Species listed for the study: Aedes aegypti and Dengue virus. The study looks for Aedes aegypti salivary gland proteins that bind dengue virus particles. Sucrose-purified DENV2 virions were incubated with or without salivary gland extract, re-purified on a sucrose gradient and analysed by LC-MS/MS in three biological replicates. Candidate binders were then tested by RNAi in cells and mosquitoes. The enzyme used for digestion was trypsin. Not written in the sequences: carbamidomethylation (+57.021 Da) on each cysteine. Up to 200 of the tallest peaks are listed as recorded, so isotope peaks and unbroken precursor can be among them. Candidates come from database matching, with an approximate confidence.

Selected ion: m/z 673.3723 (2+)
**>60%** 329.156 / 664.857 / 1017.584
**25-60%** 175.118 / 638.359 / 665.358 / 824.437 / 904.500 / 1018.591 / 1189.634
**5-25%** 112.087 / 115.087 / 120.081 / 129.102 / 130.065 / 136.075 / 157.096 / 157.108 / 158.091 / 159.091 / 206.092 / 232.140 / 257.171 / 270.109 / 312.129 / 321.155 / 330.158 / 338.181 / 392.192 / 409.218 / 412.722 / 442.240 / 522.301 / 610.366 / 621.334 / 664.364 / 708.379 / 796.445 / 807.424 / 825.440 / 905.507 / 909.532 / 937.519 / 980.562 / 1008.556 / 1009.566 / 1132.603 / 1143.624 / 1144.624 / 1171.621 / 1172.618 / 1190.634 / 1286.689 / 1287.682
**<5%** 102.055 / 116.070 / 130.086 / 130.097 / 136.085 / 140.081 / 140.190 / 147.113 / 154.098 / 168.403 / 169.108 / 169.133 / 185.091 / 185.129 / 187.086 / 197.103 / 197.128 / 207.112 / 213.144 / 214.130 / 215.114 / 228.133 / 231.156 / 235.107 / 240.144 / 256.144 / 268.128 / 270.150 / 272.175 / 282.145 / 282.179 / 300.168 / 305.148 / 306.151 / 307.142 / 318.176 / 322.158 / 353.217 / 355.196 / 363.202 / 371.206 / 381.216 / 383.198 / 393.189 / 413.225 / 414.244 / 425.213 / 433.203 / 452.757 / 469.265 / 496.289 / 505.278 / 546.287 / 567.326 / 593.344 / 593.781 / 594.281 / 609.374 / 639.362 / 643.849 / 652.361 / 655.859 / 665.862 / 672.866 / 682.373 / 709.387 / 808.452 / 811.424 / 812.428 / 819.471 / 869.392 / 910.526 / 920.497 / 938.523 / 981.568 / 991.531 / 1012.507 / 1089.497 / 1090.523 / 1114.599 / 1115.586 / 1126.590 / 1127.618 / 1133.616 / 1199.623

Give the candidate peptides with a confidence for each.
RGDLPVWLAYR (high, 99%)

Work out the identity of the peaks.
112.087	imm R-NH3
136.075	imm Y
157.108	y1-H2O
158.091	y1-NH3
159.091	imm W
169.133	internal-PV-CO
175.118	y1
185.129	internal-LA
197.103	b2-NH3
197.128	internal-PV
207.112	internal-AY-CO
214.130	b2
235.107	internal-AY
270.150	b5++
272.175	internal-WL-CO
300.168	internal-WL
312.129	b3-NH3
321.155	y2-NH3
322.158	y2-NH3 iso1
329.156	b3
330.158	b3 iso1
338.181	y2
371.206	internal-WLA
392.192	y3-NH3
409.218	y3
412.722	b7++
413.225	b7++ iso1
414.244	a4
425.213	b4-NH3
442.240	b4
452.757	y7++
469.265	b8++
496.289	internal-LPVW
505.278	y4-NH3
522.301	y4
567.326	internal-PVWLA
610.366	a6
621.334	b6-NH3
638.359	b6
639.362	b6 iso1
664.364	p-H2O++
664.857	p-NH3++
665.358	p-NH3++ iso1
665.862	p-NH3++ iso2
708.379	y5
709.387	y5 iso1
796.445	a7
824.437	b7
825.440	b7 iso1
904.500	y7
905.507	y7 iso1
909.532	a8
920.497	b8-NH3
937.519	b8
938.523	b8 iso1
980.562	a9
981.568	a9 iso1
991.531	b9-NH3
1008.556	b9
1009.566	b9 iso1
1017.584	y8
1018.591	y8 iso1
1114.599	y9-H2O
1115.586	y9-NH3
1132.603	y9
1133.616	y9 iso1
1143.624	a10
1144.624	a10 iso1
1171.621	b10
1172.618	b10 iso1
1189.634	y10
1190.634	y10 iso1

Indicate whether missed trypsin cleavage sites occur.
1, located after R1.

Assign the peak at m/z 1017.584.
The peak at m/z 1017.584 is assigned to y8, which represents the last 8 residues (LPVWLAYR), charge 1+.

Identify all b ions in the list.
b2, b3, b4, b5, b6, b7, b8, b9 and b10.

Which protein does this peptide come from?
Genome polyprotein (A0A3G1T119, Dengue virus), residues 2014 to 2024 (other genes whose proteins hold it: 29).